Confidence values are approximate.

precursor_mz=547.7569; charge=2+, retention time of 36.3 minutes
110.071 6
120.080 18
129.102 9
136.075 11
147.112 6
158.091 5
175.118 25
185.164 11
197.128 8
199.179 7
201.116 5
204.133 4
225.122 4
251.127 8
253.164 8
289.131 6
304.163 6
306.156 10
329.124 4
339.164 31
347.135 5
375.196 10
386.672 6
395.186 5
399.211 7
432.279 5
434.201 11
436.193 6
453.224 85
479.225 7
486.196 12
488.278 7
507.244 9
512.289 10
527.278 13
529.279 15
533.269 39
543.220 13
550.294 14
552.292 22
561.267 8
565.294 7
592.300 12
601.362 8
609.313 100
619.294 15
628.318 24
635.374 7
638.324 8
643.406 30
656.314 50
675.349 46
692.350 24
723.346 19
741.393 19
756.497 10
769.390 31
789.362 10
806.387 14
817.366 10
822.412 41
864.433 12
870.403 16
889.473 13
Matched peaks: 609.313 y5, 453.224 y3, 339.164 b3, 175.118 y1, 692.350 y6-CH4SO, 552.292 y4, 120.080 immonium F, 806.387 y7-CH4SO, 543.220 b5, 486.196 b4, 306.156 y2, 789.362 b7, 197.128 a2, 479.225 b5-CH4SO, 289.131 y2-NH3, 304.163 internal GVF, 158.091 y1-NH3, 225.122 b2
Peptide call: [Gln->pyro-Glu]-QLNM[Oxidation]GVFMR
Confidence: almost certain, 99%
Calculated mass: 1093.5049 Da
Bond coverage: 7 of 8
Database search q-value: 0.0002
Source protein: 60S ribosomal protein L7 (PPAR00522_LOCUS6996, A0A7S0YHE6)
Protein positions: 107-115
Measured neutral mass: 1093.499 Da
Order not shown by the fragments: Q1-L2

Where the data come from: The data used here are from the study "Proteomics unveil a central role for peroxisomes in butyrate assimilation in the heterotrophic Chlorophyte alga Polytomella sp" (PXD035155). The sample was taken from Polytomella sp. SAG 198.80. Conditions of this sample: strain: SAG 198.80; material: cells; medium: HAP medium with acetate (1 gC/L); time: exponential growth phase. The digest was prepared with trypsin. The instrument used was Q Exactive HF.